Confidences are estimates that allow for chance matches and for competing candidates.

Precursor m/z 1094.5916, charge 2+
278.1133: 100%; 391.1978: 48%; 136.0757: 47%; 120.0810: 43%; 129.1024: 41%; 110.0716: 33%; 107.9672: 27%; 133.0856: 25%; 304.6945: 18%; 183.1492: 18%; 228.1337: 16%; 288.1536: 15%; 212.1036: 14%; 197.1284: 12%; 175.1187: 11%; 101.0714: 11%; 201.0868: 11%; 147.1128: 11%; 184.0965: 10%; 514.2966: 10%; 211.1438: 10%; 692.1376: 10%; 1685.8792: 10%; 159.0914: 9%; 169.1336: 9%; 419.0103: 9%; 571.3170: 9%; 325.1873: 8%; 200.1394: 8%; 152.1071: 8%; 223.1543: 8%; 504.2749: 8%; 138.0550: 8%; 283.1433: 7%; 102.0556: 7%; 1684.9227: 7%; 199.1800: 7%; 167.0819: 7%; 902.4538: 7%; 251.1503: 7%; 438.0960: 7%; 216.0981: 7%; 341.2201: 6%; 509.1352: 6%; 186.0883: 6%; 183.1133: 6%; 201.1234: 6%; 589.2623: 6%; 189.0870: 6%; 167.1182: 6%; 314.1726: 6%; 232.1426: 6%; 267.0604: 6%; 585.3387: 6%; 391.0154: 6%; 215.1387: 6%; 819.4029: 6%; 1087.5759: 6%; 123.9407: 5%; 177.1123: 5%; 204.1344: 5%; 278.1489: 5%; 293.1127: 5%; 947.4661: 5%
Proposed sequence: YNIIPVLSDILQESVK(+100.02)EK (confidence 70%) / YNIIPVLSDILQESVKEK(+100.02) (confidence 20%)
Positional isomers that this scan does not fully resolve.
Source protein: V-type proton ATPase subunit H (Atp6v1h, Q8BVE3) | Precursor neutral mass: 2187.169 Da
Ions assigned for the first candidate: 278.1133 [b2], 391.1978 [b3], 136.0757 [Y immonium], 129.1024 [y1-H2O], 101.0714 [Q immonium], 147.1128 [y1], 102.0556 [E immonium], 1684.9227 [b15], 341.2201 [internal-NII], 819.4029 [y6], 947.4661 [y7]

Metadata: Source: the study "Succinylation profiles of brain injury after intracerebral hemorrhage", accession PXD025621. Species sampled: Mus musculus. The study asks how lysine succinylation of brain proteins changes after intracerebral hemorrhage in mice. Hemorrhage was induced by collagenase injection into the left striatum, with saline-injected sham controls. Brain tissue was taken 3 days later for label-free quantitative succinylproteomics, with three biological replicates per group. Sample details: strain: C57BL/6; material: brain tissue; treatment: sham (saline injection); time: 3 days after surgery; extract: succinyllysine-enriched peptides. The protease here was trypsin. Fragmentation was carried out by HCD, with Q Exactive HF as the instrument.